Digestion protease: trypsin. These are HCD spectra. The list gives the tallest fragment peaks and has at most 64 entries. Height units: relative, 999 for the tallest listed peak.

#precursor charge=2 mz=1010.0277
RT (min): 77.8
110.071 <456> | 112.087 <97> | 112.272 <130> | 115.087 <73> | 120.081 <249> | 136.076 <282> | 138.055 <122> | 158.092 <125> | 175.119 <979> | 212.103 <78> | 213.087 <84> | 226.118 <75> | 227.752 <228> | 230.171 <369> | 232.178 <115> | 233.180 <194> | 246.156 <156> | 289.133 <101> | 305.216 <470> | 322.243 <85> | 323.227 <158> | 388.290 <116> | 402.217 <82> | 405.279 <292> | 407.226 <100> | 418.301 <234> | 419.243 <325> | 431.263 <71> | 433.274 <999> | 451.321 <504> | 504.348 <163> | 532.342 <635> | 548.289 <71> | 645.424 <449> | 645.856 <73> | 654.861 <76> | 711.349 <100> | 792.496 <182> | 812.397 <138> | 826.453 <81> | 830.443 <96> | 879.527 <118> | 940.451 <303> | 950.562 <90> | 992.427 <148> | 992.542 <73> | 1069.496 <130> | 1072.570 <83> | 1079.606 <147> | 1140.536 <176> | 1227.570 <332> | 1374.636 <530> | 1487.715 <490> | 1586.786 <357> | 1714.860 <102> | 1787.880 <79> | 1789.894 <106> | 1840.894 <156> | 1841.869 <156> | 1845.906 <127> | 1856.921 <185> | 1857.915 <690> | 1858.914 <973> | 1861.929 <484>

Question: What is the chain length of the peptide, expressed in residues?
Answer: Peptide length = 14 residues.

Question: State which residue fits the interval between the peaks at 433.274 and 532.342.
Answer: Observed 99.068, residue mass 99.068, matched to valine (V).

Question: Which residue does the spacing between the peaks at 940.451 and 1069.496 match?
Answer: The spacing comes out at 129.045. That corresponds to glutamate (E), residue mass 129.043.

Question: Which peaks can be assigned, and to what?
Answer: 112.09: immonium R-NH3, 120.08: immonium F, 136.08: immonium Y, 158.09: y1-NH3, 175.12: y1, 289.13: y2-NH3, 305.22: whole tag, 402.22: y3-NH3, 405.28: a1, 419.24: y3, 433.27: b1, 504.35: a2, 532.34: b2, 548.29: y4, 645.42: b3, 711.35: y5, 792.50: b4, 812.40: y6, 879.53: b5, 940.45: y7, 950.56: b6, 1069.50: y8, 1079.61: b7, 1140.54: y9, 1227.57: y10, 1374.64: y11, 1487.72: y12, 1586.79: y13

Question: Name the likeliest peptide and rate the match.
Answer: [TMTpro]-QVIFSAEQTYELMR
Confidence: near certain

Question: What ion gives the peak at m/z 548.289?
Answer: Peak m/z 548.289 -> y4: the last 4 residues (ELMR), charge 1+.

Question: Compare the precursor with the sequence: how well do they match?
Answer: -2.9 ppm, based on a calculated m/z of 1010.0307.

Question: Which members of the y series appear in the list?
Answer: y1, y3, y4, y5, y6, y7, y8, y9, y10, y11, y12 and y13.

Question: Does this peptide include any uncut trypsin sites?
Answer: No, none.